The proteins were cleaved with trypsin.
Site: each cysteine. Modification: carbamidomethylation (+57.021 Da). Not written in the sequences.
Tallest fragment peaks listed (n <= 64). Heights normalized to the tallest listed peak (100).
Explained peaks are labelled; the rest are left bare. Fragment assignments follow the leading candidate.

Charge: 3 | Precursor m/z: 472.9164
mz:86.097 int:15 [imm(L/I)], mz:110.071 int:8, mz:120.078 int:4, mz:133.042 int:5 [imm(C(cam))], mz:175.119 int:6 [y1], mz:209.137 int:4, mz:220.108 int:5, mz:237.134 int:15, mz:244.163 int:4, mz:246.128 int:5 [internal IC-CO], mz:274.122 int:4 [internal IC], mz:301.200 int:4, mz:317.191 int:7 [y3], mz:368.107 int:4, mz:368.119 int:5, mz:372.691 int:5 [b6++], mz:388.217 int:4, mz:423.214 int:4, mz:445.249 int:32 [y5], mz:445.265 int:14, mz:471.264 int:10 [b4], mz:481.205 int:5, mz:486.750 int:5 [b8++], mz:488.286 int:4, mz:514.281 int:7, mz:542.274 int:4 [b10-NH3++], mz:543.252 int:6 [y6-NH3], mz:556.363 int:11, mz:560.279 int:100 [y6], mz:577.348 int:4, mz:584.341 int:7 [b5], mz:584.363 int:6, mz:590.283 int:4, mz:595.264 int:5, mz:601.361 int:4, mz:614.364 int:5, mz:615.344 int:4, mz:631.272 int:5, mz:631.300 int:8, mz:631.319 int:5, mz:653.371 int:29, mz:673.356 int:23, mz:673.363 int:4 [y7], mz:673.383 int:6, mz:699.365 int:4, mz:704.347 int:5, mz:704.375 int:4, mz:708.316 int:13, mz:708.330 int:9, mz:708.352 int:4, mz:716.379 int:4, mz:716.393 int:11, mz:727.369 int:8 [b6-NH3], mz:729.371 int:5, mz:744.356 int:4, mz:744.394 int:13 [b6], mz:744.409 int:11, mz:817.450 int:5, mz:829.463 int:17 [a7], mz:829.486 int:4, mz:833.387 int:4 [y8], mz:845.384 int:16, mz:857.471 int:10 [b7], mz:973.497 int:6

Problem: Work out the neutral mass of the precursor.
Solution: Evaluating 3 × (m/z − 1.00728) gives 1415.727 Da.

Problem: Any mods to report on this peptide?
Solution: Yes, namely deamidation on N8.

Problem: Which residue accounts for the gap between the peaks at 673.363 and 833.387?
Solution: Delta = 160.024; match: cysteine (C) with carbamidomethylation (residue mass 160.031).

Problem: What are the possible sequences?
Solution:
1. KRGEICIN[+0.9840]GAAAR - very strong, 99%

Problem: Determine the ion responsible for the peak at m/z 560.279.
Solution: m/z 560.279 corresponds to y6, i.e. the last 6 residues (NGAAAR), charge 1+.

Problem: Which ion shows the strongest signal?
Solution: The peak at m/z 560.279 comes from y6, that is, the last 6 residues (NGAAAR), charge 1+.

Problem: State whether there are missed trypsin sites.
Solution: Missed cleavages: 2; C-terminal to K1 and R2.

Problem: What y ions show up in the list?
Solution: y1, y3, y5, y6, y7 and y8.